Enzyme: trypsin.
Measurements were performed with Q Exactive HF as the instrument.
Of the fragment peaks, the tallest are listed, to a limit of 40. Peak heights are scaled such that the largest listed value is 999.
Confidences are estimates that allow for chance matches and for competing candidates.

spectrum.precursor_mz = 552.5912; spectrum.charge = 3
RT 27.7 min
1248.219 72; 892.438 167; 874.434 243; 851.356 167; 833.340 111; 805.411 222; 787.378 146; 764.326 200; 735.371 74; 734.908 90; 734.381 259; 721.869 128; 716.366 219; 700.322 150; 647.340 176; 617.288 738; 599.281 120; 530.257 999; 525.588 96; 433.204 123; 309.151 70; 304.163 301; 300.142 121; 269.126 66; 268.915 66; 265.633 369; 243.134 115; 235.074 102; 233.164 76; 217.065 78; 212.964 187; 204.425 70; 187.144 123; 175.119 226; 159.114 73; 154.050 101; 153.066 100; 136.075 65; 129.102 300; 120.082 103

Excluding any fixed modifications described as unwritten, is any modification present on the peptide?
Yes - oxidation on M9.

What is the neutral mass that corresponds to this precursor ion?
Neutral mass = 3 × (m/z − 1.00728) = 1654.752 Da.

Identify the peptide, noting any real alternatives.
KFLEESASM[+15.9949]SPEER (very strong)

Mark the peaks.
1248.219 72 ?; 892.438 167 b(8); 874.434 243 b(8)-H2O; 851.356 167 y(7); 833.340 111 y(7)-H2O; 805.411 222 b(7); 787.378 146 ?; 764.326 200 y(6); 735.371 74 ?; 734.908 90 ?; 734.381 259 b(6); 721.869 128 ?; 716.366 219 b(6)-H2O; 700.322 150 y(6)-CH4SO; 647.340 176 b(5); 617.288 738 y(5); 599.281 120 y(5)-H2O; 530.257 999 y(4); 525.588 96 ?; 433.204 123 y(3); 309.151 70 y(5) 2+; 304.163 301 y(2); 300.142 121 y(5)-H2O 2+; 269.126 66 ?; 268.915 66 ?; 265.633 369 y(4) 2+; 243.134 115 int. LE; 235.074 102 int. SM[+15.9949]; 233.164 76 ?; 217.065 78 int. SM[+15.9949]-H2O; 212.964 187 ?; 204.425 70 ?; 187.144 123 ?; 175.119 226 y(1); 159.114 73 ?; 154.050 101 ?; 153.066 100 ?; 136.075 65 ?; 129.102 300 ?; 120.082 103 Imm-F

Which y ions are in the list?
y1, y2, y3, y4, y5, y6 and y7.